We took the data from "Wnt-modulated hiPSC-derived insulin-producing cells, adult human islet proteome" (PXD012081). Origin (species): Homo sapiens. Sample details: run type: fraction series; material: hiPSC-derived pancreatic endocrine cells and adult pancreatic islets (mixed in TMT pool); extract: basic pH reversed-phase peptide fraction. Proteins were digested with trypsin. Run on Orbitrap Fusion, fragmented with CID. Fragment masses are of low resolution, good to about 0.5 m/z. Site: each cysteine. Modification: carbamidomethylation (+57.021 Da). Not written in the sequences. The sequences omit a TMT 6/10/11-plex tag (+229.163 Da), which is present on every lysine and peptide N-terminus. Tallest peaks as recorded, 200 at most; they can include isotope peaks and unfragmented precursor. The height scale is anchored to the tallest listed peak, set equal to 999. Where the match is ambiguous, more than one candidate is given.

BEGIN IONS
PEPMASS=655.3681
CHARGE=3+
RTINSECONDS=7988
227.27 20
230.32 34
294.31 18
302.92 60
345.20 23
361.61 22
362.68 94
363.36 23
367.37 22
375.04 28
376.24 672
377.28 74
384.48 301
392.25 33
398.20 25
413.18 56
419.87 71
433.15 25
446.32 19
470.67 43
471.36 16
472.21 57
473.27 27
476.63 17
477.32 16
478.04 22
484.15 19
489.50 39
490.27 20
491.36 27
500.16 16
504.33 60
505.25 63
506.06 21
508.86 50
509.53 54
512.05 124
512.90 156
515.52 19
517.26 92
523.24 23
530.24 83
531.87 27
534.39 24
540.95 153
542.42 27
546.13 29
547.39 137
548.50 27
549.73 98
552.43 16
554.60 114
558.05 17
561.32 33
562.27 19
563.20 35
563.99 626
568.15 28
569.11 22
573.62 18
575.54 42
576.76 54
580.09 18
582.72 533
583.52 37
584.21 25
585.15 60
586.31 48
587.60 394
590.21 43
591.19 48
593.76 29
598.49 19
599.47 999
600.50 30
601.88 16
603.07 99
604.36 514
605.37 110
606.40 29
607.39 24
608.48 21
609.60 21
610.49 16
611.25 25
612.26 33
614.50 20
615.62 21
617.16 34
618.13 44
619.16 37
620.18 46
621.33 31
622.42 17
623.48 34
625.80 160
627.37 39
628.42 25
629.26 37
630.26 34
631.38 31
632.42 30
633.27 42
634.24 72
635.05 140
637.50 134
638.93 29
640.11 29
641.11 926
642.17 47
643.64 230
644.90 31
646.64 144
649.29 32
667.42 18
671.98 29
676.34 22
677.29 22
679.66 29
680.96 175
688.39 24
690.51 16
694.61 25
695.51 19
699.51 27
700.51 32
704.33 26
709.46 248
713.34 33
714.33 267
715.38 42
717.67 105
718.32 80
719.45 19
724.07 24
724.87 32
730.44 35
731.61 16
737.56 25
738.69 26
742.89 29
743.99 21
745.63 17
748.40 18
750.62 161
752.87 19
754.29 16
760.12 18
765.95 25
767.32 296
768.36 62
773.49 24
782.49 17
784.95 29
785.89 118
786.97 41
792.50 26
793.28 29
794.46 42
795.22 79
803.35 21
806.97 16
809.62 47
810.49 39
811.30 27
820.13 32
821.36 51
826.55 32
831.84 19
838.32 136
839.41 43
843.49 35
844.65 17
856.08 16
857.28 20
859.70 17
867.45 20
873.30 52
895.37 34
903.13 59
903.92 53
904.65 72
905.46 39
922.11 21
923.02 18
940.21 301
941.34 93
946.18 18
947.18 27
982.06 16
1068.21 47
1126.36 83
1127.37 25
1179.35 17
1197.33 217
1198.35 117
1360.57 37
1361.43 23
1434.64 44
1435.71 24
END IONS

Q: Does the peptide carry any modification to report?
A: Yes. Reportable: oxidation on M1.

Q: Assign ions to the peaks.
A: y1 at 376.24 | y7++ at 563.99 | y8++ at 637.50 | b5 at 838.32 | y4-H2O at 714.33 | y11+++ or b11+++ at 530.24 | y3 or b3 at 604.36 | y9++ or b9++ at 680.96 | b5 13C at 839.41

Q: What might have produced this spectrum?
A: {"M[Oxidation]ARSFHRTQDLK": "confident, 98%"}

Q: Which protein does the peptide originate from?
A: Ribosome biogenesis protein BMS1 homolog (BMS1, Q14692), residues 53 to 64.

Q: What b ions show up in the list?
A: b5.

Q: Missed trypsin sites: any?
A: Cleavage was missed after R3 and R7, for a total of 2.